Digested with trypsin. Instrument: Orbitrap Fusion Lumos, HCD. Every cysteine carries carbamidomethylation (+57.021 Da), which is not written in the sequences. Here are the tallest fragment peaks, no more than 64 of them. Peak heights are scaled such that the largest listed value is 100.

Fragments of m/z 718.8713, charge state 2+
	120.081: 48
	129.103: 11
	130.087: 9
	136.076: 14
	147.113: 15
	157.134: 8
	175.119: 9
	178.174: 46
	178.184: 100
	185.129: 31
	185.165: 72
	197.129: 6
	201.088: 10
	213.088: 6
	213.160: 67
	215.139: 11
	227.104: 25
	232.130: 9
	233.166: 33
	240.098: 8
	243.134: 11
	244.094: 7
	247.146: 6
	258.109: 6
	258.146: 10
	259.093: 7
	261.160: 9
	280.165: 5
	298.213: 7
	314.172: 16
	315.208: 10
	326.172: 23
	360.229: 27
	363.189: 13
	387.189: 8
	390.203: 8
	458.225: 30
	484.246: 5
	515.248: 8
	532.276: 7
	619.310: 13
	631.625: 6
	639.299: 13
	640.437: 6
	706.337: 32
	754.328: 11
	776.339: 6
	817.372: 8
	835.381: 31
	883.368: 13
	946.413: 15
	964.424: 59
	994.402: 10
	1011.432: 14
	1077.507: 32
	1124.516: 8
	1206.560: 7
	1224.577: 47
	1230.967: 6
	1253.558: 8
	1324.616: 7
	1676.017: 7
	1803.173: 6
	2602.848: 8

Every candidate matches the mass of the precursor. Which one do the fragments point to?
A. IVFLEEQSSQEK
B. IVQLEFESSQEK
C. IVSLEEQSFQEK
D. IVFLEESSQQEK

D

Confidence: confident, 99%
What each peak is: 147.113 y1, 532.276 y4, 619.310 y5, 706.337 y6, 835.381 y7, 964.424 y8, 1077.507 y9, 1224.577 y10, 213.160 b2, 360.229 b3, 129.103 y1-H2O, 130.087 y1-NH3, 258.146 y2-H2O, 387.189 y3-NH3, 515.248 y4-NH3, 817.372 y7-H2O, 946.413 y8-H2O, 1206.560 y10-H2O, 185.165 a2, 215.139 internal LE-CO, 233.166 internal FL-CO, 240.098 internal QE-H2O, 243.134 internal LE, 247.146 internal VF, 258.109 internal QE, 259.093 internal EE, 261.160 internal FL, 390.203 internal FLE, 120.081 imm(F)